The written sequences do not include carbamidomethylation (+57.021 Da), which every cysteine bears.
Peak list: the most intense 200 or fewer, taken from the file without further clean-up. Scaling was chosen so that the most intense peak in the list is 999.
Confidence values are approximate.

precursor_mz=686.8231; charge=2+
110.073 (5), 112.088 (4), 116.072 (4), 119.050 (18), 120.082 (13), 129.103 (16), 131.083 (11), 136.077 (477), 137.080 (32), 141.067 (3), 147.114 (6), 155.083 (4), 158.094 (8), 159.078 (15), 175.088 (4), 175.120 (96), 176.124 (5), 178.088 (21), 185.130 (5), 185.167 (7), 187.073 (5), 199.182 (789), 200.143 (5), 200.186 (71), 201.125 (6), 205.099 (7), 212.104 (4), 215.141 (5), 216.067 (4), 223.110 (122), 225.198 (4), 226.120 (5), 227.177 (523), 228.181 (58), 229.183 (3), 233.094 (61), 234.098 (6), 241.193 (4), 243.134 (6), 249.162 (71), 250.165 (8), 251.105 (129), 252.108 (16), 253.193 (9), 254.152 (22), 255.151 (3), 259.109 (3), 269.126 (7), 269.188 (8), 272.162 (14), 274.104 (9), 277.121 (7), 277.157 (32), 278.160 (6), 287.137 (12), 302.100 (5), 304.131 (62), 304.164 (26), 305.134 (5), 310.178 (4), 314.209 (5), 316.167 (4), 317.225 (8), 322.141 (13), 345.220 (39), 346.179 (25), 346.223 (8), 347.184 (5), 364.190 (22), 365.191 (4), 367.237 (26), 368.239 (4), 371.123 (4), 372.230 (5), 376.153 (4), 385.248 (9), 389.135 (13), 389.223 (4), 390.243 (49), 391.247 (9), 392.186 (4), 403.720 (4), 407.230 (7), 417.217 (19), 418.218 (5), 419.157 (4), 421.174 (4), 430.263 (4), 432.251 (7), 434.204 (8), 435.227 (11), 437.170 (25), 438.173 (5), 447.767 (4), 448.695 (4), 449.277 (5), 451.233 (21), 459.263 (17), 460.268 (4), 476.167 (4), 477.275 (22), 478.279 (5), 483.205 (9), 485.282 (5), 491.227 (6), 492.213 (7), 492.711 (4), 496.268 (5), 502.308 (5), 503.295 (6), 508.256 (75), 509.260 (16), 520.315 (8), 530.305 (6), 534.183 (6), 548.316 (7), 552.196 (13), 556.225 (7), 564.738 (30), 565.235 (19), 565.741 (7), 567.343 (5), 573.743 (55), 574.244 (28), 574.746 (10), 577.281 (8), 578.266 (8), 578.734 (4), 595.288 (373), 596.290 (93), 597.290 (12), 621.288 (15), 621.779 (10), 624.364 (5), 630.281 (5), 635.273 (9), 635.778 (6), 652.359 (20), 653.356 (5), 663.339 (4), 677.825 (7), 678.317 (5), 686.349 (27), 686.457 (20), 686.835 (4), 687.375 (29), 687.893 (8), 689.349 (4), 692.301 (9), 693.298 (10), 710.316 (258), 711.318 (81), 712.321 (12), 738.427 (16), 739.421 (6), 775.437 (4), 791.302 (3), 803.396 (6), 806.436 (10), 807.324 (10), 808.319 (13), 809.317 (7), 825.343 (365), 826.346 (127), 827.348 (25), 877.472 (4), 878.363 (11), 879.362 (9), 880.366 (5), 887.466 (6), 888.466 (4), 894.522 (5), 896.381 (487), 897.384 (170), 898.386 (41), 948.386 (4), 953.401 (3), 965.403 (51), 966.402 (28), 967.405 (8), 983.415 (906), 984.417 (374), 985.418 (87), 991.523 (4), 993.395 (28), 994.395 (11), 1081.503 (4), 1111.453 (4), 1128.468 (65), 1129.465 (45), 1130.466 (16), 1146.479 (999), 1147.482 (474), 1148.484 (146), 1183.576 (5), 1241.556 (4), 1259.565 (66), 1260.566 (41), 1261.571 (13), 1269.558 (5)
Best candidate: LLYSADDSGFER
Chance of being right: 0.99
Mods: none
Calculated monoisotopic mass: 1371.6307 Da
Share of listed intensity explained: 92%
Bonds covered: 11 of 11
Neutral mass: 1371.632 Da
What each peak is: 1146.479 -> y_10, 983.415 -> y_9, 199.182 -> a_2, 227.177 -> b_2, 896.381 -> y_8, 136.077 -> Y immonium, 1147.482 -> y_10 13C, 984.417 -> y_9 13C, 595.288 -> y_5, 825.343 -> y_7, 710.316 -> y_6, 897.384 -> y_8 13C, 1148.484 -> y_10 13C2, 251.105 -> int YS, 826.346 -> y_7 13C, 223.110 -> int YS-CO, 175.120 -> y_1, 596.290 -> y_5 13C, 985.418 -> y_9 13C2, 711.318 -> y_6 13C, 508.256 -> y_4, 200.186 -> a_2 13C, 249.162 -> int LY-CO, 1259.565 -> y_11, 1128.468 -> y_10-H2O, 304.131 -> int YSA-H2O, 233.094 -> int YS-H2O, 228.181 -> b_2 13C, 573.743 -> y_10^2, 965.403 -> y_9-H2O, 390.243 -> b_3, 1129.465 -> y_10-H2O 13C, 898.386 -> y_8 13C2, 1260.566 -> y_11 13C, 277.157 -> int LY, 137.080 -> Y immonium 13C, 564.738 -> y_10-H2O^2, 966.402 -> y_9-H2O 13C, 574.244 -> y_10^2 13C, 304.164 -> y_2, 827.348 -> y_7 13C2, 346.179 -> int LYS-H2O, 437.170 -> int YSAD, 364.190 -> int LYS, 477.275 -> b_4, 451.233 -> y_3, 565.235 -> y_10-H2O^2 13C, 459.263 -> b_4-H2O, 509.260 -> y_4 13C, 252.108 -> int YS 13C, 1130.466 -> y_10-H2O 13C2, 159.078 -> int SA, 1261.571 -> y_11 13C2, 322.141 -> int YSA, 808.319 -> y_7-NH3, 120.082 -> F immonium, 389.135 -> int SADD, 597.290 -> y_5 13C2, 712.321 -> y_6 13C2, 287.137 -> y_2-NH3, 435.227 -> int LYSA, 878.363 -> y_8-H2O, 131.083 -> int SA-CO, 574.746 -> y_10^2 13C2, 483.205 -> y_9-H2O^2, 692.301 -> y_6-H2O, 391.247 -> b_3 13C, 274.104 -> int SAD, 879.362 -> y_8-H2O 13C, 434.204 -> y_3-NH3, 158.094 -> y_1-NH3, 520.315 -> a_5, 578.266 -> y_5-NH3, 577.281 -> y_5-H2O, 250.165 -> int LY-CO 13C, 967.405 -> y_9-H2O 13C2, 277.121 -> int FE, 492.213 -> y_9^2, 565.741 -> y_10-H2O^2 13C2, 809.317 -> y_7-NH3 13C, 205.099 -> int GF, 677.825 -> prec-H2O^2, 548.316 -> b_5, 530.305 -> b_5-H2O, 491.227 -> y_4-NH3, 234.098 -> int YS-H2O 13C, 278.160 -> int LY 13C, 630.281 -> y_11^2, 305.134 -> int YSA-H2O 13C, 678.317 -> prec-NH3^2, 478.279 -> b_4 13C, 347.184 -> int LYS-H2O 13C, 372.230 -> b_3-H2O, 880.366 -> y_8-H2O 13C2, 187.073 -> int AD, 302.100 -> int ADD, 438.173 -> int YSAD 13C, 176.124 -> y_1 13C, 449.277 -> a_4, 421.174 -> int SGFE, 1241.556 -> y_11-H2O, 663.339 -> b_6, 448.695 -> y_8^2, 492.711 -> y_9^2 13C, 460.268 -> b_4-H2O 13C, 365.191 -> int LYS 13C, 112.088 -> R-NH3 immonium, 141.067 -> int SA-H2O, 229.183 -> b_2 13C2, 259.109 -> int FE-H2O

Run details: Species sampled: Homo sapiens. Precursors were fragmented using HCD.